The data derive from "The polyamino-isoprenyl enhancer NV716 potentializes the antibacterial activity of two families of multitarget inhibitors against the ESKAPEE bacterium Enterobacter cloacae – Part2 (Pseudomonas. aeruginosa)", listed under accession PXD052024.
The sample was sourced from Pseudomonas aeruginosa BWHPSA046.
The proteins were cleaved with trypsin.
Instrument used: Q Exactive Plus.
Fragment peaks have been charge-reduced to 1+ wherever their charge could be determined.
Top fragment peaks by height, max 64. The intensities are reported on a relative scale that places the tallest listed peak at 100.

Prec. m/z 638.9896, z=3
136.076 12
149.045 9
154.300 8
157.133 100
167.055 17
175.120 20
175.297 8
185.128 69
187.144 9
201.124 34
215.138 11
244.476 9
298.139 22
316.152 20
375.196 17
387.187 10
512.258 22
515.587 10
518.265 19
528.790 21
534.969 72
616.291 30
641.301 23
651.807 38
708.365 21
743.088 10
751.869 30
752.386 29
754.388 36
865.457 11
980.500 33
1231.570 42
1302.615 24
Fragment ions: 175.120: y(1) +R | 375.196: y(3) +AE | 512.258: y(4) +H | 641.301: y(5) +E | 754.388: y(6) +L | 1231.570: y(10) | 616.291: y(10)^2 | 1302.615: y(11) +A | 651.807: y(11)^2 | 751.869: y(13)^2 +SL | 185.128: b(2) +AL | 157.133: a(2) | 201.124: int(SL) | 298.139: int(LDS-18) | 316.152: int(LDS) | 387.187: int(DSLA) | 518.265: int(FQLE)
Rank 1: ALLDSLASDFQLEHAER
Probability correct: 99%
Mods: none
Elemental formula: C83H131N23O29
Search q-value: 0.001
Species: Pseudomonas aeruginosa
Observed mass: 1913.947 Da